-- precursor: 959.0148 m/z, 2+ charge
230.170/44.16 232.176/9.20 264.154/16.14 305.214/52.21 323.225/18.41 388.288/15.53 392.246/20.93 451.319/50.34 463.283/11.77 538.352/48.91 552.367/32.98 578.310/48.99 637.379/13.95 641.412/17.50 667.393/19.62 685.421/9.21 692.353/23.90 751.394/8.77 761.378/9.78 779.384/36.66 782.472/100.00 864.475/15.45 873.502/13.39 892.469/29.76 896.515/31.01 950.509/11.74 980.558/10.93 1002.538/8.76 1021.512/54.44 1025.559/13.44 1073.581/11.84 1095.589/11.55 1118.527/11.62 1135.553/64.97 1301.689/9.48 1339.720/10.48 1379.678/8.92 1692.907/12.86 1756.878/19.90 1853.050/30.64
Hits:
1. (tmtpro)-SADNSLENPFSK(tmtpro)	99%
Modifications: a TMTpro tag on the N-terminus and a TMTpro tag on K12
Formula: C71[13C]14H135N17[15N]4O28
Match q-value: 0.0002
From protein: Disabled homolog 2 (Dab2, P98078)
Location: 727-738
Protein's organism: Mus musculus
Observed mass: 1916.015 Da
Order not shown by the fragments: none
Annotation: 782.472 -> y4 | 1135.553 -> b8 | 1021.512 -> b7 | 305.214 -> whole tag | 451.319 -> y1 | 578.310 -> b3 | 538.352 -> y2 | 779.384 -> b5 | 896.515 -> y5 | 892.469 -> b6 | 692.353 -> b4 | 392.246 -> b1 | 864.475 -> a6 | 1025.559 -> y6 | 463.283 -> b2 | 950.509 -> prec-NH3 2+ | 1118.527 -> b8-NH3 | 1339.720 -> y9 | 761.378 -> b5-H2O | 685.421 -> y3 | 1379.678 -> b10 | 751.394 -> a5

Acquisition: The sample was sourced from Mus musculus. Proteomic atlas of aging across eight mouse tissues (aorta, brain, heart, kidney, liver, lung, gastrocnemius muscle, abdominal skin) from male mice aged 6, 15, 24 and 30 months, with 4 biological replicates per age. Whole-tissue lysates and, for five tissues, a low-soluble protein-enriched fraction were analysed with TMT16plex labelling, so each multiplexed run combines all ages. The sample: strain: C57BL/6J; genotype: wild type; mixed in run: ages 6, 15, 24 and 30 months. Protease: trypsin. The instrument used was Orbitrap Fusion Lumos.